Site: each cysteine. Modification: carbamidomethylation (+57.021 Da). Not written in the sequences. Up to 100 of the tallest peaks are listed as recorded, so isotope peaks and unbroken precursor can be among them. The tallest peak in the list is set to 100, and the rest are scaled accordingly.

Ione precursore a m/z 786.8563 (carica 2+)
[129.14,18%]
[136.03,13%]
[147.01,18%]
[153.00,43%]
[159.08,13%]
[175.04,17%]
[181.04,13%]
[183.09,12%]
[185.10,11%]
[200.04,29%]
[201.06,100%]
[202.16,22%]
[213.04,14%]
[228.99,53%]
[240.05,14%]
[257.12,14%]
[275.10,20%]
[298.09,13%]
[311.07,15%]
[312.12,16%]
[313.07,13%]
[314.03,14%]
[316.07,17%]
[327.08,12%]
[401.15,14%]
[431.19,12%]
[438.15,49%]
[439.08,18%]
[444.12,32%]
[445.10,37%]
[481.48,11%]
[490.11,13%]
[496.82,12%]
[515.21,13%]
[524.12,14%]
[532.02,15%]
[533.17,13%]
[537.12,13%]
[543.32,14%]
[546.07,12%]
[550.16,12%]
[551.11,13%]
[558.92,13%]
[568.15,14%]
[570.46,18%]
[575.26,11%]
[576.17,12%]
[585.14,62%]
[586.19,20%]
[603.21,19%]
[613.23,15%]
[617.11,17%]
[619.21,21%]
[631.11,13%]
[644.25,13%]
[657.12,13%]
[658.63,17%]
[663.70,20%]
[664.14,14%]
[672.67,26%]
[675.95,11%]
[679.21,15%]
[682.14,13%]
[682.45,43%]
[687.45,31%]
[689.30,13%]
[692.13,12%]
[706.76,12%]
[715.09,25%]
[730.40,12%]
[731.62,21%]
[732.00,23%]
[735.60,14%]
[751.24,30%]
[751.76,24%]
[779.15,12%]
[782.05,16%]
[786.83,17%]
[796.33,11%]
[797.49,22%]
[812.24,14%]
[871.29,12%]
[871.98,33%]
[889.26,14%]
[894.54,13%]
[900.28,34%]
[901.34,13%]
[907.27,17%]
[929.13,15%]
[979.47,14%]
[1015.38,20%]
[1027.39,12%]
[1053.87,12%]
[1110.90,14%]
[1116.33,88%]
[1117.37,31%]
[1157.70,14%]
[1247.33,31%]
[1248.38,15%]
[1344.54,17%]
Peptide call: DLPMTDWEFYQK
Est. probability: 99%
Runners-up: none
Elemental formula: C73H101N15O22S | Intensity explained: 33% | Cleavages seen: 9 of 11 | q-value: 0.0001 | Protein match: Aminotransferase (Tery_3688, Q10YC5) | Order taken from the database: D1-L2, W7-E8
Fragment assignments: immonium Y (136.03) | y1 (147.01) | immonium W (159.08) | a2 (201.06) | b2 (228.99) | y2 (275.10) | a3 (298.09) | y3 (438.15) | y4-NH3 (568.15) | y4 (585.14) | y4 M+1 (586.19) | y10²⁺ (672.67) | y6 (900.28) | y6 M+1 (901.34) | y7 (1015.38) | y8 (1116.33) | y8 M+1 (1117.37) | y9 (1247.33) | y9 M+1 (1248.38) | y10 (1344.54)

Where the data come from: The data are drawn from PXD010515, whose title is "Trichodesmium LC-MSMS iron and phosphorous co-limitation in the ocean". The biological source of the sample is Trichodesmium erythraeum IMS101. Sample conditions: strain: IMS101. The peptides result from digestion with trypsin. The measurements were made on Orbitrap Fusion. Fragment m/z values are accurate only to about 0.5.